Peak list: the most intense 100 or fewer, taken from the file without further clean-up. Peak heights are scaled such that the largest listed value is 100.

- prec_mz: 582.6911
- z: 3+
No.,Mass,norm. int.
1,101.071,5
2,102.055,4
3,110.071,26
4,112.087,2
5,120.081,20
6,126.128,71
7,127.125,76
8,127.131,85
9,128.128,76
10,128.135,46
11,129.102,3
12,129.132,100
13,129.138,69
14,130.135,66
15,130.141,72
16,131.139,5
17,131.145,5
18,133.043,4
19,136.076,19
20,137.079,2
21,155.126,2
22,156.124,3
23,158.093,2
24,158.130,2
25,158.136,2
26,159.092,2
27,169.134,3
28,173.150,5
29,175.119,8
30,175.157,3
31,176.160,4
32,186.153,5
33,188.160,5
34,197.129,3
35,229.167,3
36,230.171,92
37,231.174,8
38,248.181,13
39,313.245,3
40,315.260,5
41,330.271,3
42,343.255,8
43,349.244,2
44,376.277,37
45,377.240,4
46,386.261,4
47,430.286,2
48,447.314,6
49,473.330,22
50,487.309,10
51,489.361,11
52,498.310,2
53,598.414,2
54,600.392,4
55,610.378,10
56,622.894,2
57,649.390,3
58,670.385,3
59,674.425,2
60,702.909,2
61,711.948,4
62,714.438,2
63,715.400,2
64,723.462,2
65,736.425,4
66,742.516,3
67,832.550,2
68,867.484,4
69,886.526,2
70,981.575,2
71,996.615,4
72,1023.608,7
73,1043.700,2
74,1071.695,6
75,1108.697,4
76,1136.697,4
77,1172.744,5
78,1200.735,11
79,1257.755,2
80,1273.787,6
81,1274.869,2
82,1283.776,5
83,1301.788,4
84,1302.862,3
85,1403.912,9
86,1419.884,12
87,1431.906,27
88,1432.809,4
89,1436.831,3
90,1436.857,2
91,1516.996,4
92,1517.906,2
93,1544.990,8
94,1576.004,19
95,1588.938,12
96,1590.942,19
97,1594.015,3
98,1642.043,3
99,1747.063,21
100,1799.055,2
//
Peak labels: 376.277 (y1), 447.314 (y2), 610.378 (y3), 723.462 (y4), 886.526 (y5), 343.255 (b1), 1023.608 (b4), 1136.697 (b5), 430.286 (y2-NH3), 315.260 (a1), 832.550 (a3), 1108.697 (a5), 133.043 (C(cam) immonium), 136.076 (Y immonium), 230.171 (whole tag), 126.128 (reporter), 127.125 (reporter), 127.131 (reporter), 128.128 (reporter), 128.135 (reporter), 129.132 (reporter), 129.138 (reporter), 130.135 (reporter), 130.141 (reporter), 131.139 (reporter), 131.145 (reporter), 137.079 (Y immonium isotope), 231.174 (whole tag isotope)
First choice: (tmt)-LC(cam)K(tmt)YIYAK(tmt), probability 0.99
Elemental formula: C74[13C]12H139N14[15N]3O18S
Calculated mass: 1745.0518 Da
Bond coverage: 6 of 7
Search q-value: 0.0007
Neutral mass: 1745.051 Da

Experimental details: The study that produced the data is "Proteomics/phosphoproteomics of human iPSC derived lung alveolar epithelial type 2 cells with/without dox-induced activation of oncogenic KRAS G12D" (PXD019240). The sample material stems from Homo sapiens. Protease for the digest: trypsin. MS/MS acquired on Q Exactive HF-X. Charge deconvolution was applied to those fragments whose charge was readable.